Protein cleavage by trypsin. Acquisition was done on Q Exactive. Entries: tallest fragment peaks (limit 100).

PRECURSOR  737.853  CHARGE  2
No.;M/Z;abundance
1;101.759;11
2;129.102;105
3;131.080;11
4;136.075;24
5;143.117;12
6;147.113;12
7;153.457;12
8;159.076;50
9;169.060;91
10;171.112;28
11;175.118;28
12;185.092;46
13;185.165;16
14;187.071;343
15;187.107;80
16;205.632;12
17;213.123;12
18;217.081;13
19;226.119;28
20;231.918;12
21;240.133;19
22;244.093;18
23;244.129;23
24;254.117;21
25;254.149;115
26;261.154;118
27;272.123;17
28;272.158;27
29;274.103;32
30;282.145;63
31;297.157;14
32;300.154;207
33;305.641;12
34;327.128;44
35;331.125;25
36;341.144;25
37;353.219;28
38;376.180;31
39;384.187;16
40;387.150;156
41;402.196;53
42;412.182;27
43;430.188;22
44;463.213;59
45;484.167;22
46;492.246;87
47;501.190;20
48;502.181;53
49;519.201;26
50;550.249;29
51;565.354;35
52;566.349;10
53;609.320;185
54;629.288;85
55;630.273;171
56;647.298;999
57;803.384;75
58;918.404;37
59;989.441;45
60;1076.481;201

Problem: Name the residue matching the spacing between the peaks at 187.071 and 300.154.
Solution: The distance between the peaks is 113.083, which fits the residue mass of leucine or isoleucine (L/I), 113.084.

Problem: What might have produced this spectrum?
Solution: EGIVSADGVPSSDNK
Match probability: 99%
Runners-up: none close

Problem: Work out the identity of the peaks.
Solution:
647.298  y6
187.071  b2
300.154  b3
1076.481  y11
630.273  y6-NH3
387.150  int PSSD
261.154  y2
254.149  int GVP
129.102  y1-H2O
169.060  b2-H2O
629.288  y6-H2O
187.107  int VS
803.384  y8
282.145  b3-H2O
463.213  y4
402.196  y8^2
159.076  a2
185.092  int PS
989.441  y10
918.404  y9
274.103  int SAD
376.180  y3
550.249  y5
171.112  int GI
272.158  a3
331.125  int SADG
244.129  y2-NH3
501.190  int PSSDN
244.093  int ADG
272.123  int DGV
143.117  int GI-CO
147.113  y1

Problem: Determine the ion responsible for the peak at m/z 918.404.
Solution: The identity of the m/z 918.404 peak is y9: the last 9 residues (DGVPSSDNK), charge 1+.

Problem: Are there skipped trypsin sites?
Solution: There are none.

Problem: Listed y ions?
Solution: y1, y2, y3, y4, y5, y6, y8, y9, y10 and y11.

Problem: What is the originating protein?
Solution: UDP-N-acetylglucosamine 2-epimerase (HMPREF9195_00269, A0AA87NU67, Treponema medium), residues 160 to 174.